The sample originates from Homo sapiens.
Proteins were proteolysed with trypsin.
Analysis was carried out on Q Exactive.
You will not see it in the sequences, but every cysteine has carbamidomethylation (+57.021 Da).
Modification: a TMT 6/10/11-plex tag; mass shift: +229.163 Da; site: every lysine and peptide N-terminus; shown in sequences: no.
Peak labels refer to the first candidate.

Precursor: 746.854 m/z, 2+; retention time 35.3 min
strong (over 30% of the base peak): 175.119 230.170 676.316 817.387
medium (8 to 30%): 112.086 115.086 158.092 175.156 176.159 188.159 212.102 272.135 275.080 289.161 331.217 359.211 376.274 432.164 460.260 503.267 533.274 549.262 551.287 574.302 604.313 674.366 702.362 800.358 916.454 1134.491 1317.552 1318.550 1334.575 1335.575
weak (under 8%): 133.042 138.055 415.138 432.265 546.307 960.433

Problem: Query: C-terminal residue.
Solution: That is arginine (R).

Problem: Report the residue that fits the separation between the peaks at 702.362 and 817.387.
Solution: Between the peaks lies a gap of 115.025, matching aspartate (D), for which the residue mass is 115.027.

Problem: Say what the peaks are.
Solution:
| m/z | ion |
|---|---|
| 112.086 | imm. R-17 |
| 133.042 | imm. C(cam) |
| 158.092 | y1-17 |
| 175.119 | y1 |
| 230.170 | intact tag |
| 272.135 | y2-17 |
| 275.080 | internal CN |
| 289.161 | y2 |
| 331.217 | a1 |
| 359.211 | b1 |
| 432.164 | y3-17 |
| 432.265 | a2 |
| 460.260 | b2 |
| 546.307 | a3 |
| 574.302 | b3 |
| 674.366 | a4 |
| 676.316 | y5 |
| 702.362 | b4 |
| 800.358 | b5-17 |
| 817.387 | b5 |
| 916.454 | b6 |
| 1134.491 | y9 |

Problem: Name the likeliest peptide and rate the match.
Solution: ETNQDVQCNR
How sure: firm

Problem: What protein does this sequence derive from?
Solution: N-acetyltransferase ESCO1 (ESCO1, Q5FWF5), residues 355 to 364.

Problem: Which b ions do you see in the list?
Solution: b1, b2, b3, b4, b5 and b6.